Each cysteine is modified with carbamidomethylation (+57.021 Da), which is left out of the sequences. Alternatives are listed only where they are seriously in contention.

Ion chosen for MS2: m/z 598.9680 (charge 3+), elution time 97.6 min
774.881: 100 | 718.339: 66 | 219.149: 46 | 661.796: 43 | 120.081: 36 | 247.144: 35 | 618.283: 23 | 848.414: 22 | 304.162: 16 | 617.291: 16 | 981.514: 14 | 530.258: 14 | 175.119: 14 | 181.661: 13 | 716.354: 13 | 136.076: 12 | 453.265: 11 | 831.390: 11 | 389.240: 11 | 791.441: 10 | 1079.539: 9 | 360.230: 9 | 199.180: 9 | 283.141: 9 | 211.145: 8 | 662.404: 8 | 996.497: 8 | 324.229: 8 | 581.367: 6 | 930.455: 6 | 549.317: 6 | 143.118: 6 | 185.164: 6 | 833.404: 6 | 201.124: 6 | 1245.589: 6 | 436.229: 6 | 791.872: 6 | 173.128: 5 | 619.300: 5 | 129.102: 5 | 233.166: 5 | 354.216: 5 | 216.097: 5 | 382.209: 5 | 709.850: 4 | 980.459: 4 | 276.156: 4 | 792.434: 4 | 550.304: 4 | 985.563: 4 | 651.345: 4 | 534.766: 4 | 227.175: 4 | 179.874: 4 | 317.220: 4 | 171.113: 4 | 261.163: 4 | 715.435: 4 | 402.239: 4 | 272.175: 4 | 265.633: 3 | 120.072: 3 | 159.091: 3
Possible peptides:
  VFLLSPADVDVSPEER plus a sodium ion in place of a proton (+21.982 Da), site not determined: 0.90
Protein match: Cell division protein SepF (sepF, P9WGJ5)
Species: Mycobacterium tuberculosis
Observed mass: 1793.882 Da
Peak identities:
175.119: y_1
304.162: y_2
530.258: y_4
265.633: y_4²⁺
617.291: y_5
716.354: y_6
831.390: y_7
930.455: y_8
618.283: y_11²⁺
661.796: y_12²⁺
718.339: y_13²⁺
774.881: y_14²⁺
848.414: y_15²⁺
247.144: b_2
360.230: b_3
1079.539: b_10
219.149: a_2
173.128: internal LS-CO
199.180: internal LL-CO
201.124: internal LS
227.175: internal LL
233.166: internal FL-CO
261.163: internal FL
120.081: imm F

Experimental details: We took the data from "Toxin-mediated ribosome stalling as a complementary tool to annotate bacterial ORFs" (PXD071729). Origin (species): Mycobacterium tuberculosis H37Rv. The peptides result from digestion with trypsin. Note that the instrument was Orbitrap Eclipse.